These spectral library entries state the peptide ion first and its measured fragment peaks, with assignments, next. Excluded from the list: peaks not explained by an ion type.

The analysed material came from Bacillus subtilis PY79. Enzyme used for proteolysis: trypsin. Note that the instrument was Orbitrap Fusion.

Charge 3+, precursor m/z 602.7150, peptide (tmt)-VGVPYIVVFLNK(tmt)
- mass=745.448; I=999; label=b5
- mass=858.532; I=667; label=b6
- mass=485.331; I=529; label=b3
- mass=490.321; I=493; label=y2
- mass=376.277; I=370; label=y1
- mass=230.171; I=345; label=whole tag
- mass=750.474; I=308; label=y4
- mass=957.601; I=224; label=b7
- mass=120.081; I=161; label=imm. F
- mass=582.384; I=156; label=b4
- mass=717.452; I=143; label=a5
- mass=849.542; I=130; label=y5
- mass=457.336; I=87; label=a3
- mass=386.262; I=86; label=b2
- mass=830.537; I=83; label=a6
- mass=473.295; I=52; label=y2-NH3
- mass=329.240; I=35; label=b1
- mass=586.377; I=33; label=y3-NH3
Conf.: 99%

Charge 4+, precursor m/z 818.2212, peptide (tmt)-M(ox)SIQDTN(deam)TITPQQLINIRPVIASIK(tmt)
- mass=1919.205; I=999; label=y15
- mass=1694.094; I=255; label=y13
- mass=2020.251; I=206; label=y16
- mass=1566.036; I=194; label=y12
- mass=1452.950; I=180; label=y11
- mass=756.411; I=153; label=b5-CH4SO
- mass=956.637; I=137; label=y7
- mass=577.323; I=131; label=b3
- mass=820.410; I=123; label=b5
- mass=1339.868; I=114; label=y10
- mass=1805.127; I=114; label=y14-NH3
- mass=376.277; I=107; label=y1
- mass=1822.153; I=107; label=y14
- mass=705.383; I=103; label=b4
- mass=2133.337; I=101; label=y17
- mass=1119.522; I=94; label=b8-H2O
- mass=972.486; I=94; label=b7-CH4SO
- mass=230.171; I=89; label=whole tag
- mass=921.458; I=85; label=b6
- mass=354.178; I=83; label=internal PQQ
- mass=1902.185; I=79; label=y15-NH3
- mass=226.119; I=77; label=internal PQ
- mass=549.328; I=77; label=a3
- mass=641.383; I=71; label=b4-CH4SO
- mass=1677.067; I=59; label=y13-NH3
- mass=464.239; I=58; label=b2
- mass=647.431; I=57; label=y4
- mass=1095.711; I=57; label=y8-NH3
- mass=1073.534; I=54; label=b8-CH4SO
- mass=1137.533; I=53; label=b8
- mass=576.393; I=52; label=y3
- mass=513.325; I=50; label=b3-CH4SO
- mass=857.459; I=38; label=b6-CH4SO
- mass=489.361; I=38; label=y2
- mass=467.263; I=35; label=internal PQQL
- mass=217.082; I=33; label=internal DT
- mass=760.515; I=33; label=y5
- mass=1322.839; I=31; label=y10-NH3
- mass=1036.484; I=30; label=b7
- mass=189.087; I=30; label=internal DT-CO
- mass=215.139; I=26; label=internal TI
- mass=400.240; I=26; label=b2-CH4SO
- mass=377.207; I=26; label=b1
- mass=557.375; I=21; label=y8(2+)+i
- mass=2349.409; I=20; label=y19
- mass=199.072; I=19; label=internal DT-H2O
- mass=101.071; I=17; label=imm. Q
- mass=257.125; I=16; label=internal QQ
- mass=187.144; I=16; label=internal TI-CO
- mass=556.871; I=15; label=y8(2+)
- mass=1287.668; I=14; label=b10-CH4SO
- mass=244.093; I=13; label=internal QD
- mass=197.129; I=13; label=internal PV
- mass=228.135; I=13; label=internal IN
- mass=559.312; I=12; label=b3-H2O
- mass=1351.667; I=11; label=b10
Conf.: 99%

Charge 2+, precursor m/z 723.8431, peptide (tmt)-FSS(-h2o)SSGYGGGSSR
- mass=1446.683; I=999; label=prec
- mass=983.420; I=772; label=y11
- mass=230.170; I=639; label=whole tag
- mass=377.239; I=322; label=b1
- mass=464.272; I=266; label=b2
- mass=1070.447; I=216; label=y12
- mass=349.245; I=211; label=a1
- mass=175.119; I=206; label=y1
- mass=764.383; I=157; label=b6
- mass=436.276; I=137; label=a2
- mass=533.293; I=131; label=b3
- mass=914.399; I=127; label=y10
- mass=136.076; I=121; label=imm. Y
- mass=245.125; I=74; label=y2-NH3
- mass=463.228; I=64; label=y5
- mass=158.093; I=56; label=y1-NH3
- mass=112.087; I=30; label=imm. R-NH3
Conf.: 85%

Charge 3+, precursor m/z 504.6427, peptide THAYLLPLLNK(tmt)
- mass=490.320; I=999; label=y2
- mass=603.405; I=751; label=y3
- mass=376.277; I=709; label=y1
- mass=230.171; I=699; label=whole tag
- mass=699.385; I=697; label=b6
- mass=586.301; I=535; label=b5
- mass=310.152; I=324; label=b3
- mass=473.216; I=314; label=b4
- mass=183.150; I=241; label=internal LP-CO
- mass=110.072; I=221; label=imm. H
- mass=239.115; I=199; label=b2
- mass=716.490; I=191; label=y4
- mass=473.294; I=161; label=y2-NH3
- mass=681.374; I=126; label=b6-H2O
- mass=671.389; I=102; label=a6
- mass=558.305; I=96; label=a5
- mass=211.145; I=94; label=internal LP
- mass=813.541; I=87; label=y5
- mass=136.076; I=78; label=imm. Y
- mass=209.104; I=56; label=internal HA
- mass=568.289; I=53; label=b5-H2O
- mass=445.221; I=52; label=a4
- mass=796.437; I=48; label=b7
- mass=485.251; I=42; label=internal HAYL
- mass=372.168; I=40; label=internal HAY
- mass=586.379; I=40; label=y3-NH3
- mass=292.141; I=37; label=b3-H2O
- mass=235.109; I=29; label=internal AY
- mass=909.520; I=29; label=b8
- mass=348.192; I=29; label=internal AYL
Conf.: 99%